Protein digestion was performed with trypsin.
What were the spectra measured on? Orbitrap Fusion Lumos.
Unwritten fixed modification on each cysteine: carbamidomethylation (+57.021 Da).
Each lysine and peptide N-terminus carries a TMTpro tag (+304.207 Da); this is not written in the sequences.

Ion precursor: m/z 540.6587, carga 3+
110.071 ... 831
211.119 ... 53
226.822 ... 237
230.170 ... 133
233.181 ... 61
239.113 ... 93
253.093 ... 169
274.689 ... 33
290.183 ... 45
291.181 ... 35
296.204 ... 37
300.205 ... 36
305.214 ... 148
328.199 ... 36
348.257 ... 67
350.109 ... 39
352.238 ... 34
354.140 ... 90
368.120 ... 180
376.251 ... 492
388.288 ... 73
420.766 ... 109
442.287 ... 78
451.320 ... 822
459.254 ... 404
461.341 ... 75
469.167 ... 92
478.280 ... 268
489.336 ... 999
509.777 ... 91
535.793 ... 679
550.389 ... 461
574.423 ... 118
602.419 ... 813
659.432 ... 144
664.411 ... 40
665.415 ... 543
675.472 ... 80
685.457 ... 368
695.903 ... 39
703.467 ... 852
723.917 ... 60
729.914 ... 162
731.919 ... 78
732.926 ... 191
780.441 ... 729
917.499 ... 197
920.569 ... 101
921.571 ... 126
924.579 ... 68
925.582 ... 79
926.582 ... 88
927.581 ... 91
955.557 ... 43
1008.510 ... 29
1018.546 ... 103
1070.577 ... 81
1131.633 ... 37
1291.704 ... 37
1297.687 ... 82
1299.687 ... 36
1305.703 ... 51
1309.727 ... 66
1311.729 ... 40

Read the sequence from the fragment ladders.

The precursor at m/z 540.6587, charge 3+, has a neutral mass of 1618.954 Da.

y ions, from the C-terminus, starting at water plus a proton (19.018):
y1 451.320: +432.302 = K(+304.21)
y2 550.389: +99.069 = V
y3 665.415: +115.026 = D
y4 780.441: +115.026 = D
y5 917.499: +137.058 = H
y6 1018.546: +101.047 = T
y7 1131.633: +113.087 = L/I
The last y ion falls 488.33 short of MH+, which corresponds to tentatively A + L/I, after taking off the terminal +304.21, order unknown

Take a proton (1.007) as the start and read the b series from the N-terminus:
b1 376.251: +375.244 = A with the terminal +304.21
b2 489.336: +113.085 = L/I
b3 602.419: +113.083 = L/I
b4 703.467: +101.048 = T
b6 955.557: +252.090 = tentatively D + H, order unknown
b7 1070.577: +115.020 = D
Taking water and the last b ion from MH+ leaves 531.37 = tentatively K(+304.21) + V, order unknown

Assigned peptide ALLTHDDVK, theoretical mass 1618.954 Da. Caveat: nothing in these steps tells L from I.

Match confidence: 0.99
Labelled peaks: 451.320 = y1 | 550.389 = y2 | 665.415 = y3 | 780.441 = y4 | 917.499 = y5 | 459.254 = y5^2+ | 1018.546 = y6 | 509.777 = y6^2+ | 1131.633 = y7 | 376.251 = b1 | 489.336 = b2 | 602.419 = b3 | 703.467 = b4 | 420.766 = b5^2+ | 955.557 = b6 | 478.280 = b6^2+ | 1070.577 = b7 | 535.793 = b7^2+ | 685.457 = b4-H2O | 348.257 = a1 | 461.341 = a2 | 574.423 = a3 | 675.472 = a4 | 211.119 = int. TH-CO | 239.113 = int. TH | 253.093 = int. HD | 354.140 = int. THD | 368.120 = int. HDD | 469.167 = int. THDD | 110.071 = imm H | 305.214 = intact tag